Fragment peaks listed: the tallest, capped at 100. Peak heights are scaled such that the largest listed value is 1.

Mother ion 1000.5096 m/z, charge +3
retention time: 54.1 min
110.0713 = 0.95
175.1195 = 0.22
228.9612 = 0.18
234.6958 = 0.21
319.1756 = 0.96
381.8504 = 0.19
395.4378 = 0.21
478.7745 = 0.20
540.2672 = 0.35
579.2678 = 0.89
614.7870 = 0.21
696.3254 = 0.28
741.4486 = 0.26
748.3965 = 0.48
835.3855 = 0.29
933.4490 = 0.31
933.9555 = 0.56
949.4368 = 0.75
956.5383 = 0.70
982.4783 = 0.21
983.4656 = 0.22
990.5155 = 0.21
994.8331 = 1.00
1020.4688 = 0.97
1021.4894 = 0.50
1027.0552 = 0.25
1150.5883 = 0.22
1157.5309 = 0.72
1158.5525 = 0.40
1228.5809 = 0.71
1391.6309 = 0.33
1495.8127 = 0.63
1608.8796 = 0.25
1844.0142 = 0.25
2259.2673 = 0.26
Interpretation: RLGVIAMNTPVEVDIYAHANSTNVN[Deamidated]GSR, 0.85
Mods: deamidation on N25
Molecular formula: C127H207N39O43S
Precursor error: +4.6 ppm
Matched intensity: 74%
Protein's organism: Saccharomyces cerevisiae
Neutral mass: 2998.507 Da
Fragment ions:
110.0713: imm(H)
175.1195: y1
319.1756: y3
478.7745: b9^2
540.2672: internal PVEVD
579.2678: y11^2
614.7870: y12^2
696.3254: y13^2
741.4486: b7
748.3965: b14^2
835.3855: y8
949.4368: y9
956.5383: b9
990.5155: b18^2
994.8331: precursor-17^3
1020.4688: y10
1157.5309: y11
1228.5809: y12
1391.6309: y13
1495.8127: b14
1608.8796: b15

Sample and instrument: The sample is from Saccharomyces cerevisiae. Proteolysis: trypsin. Fragment ions were generated by HCD.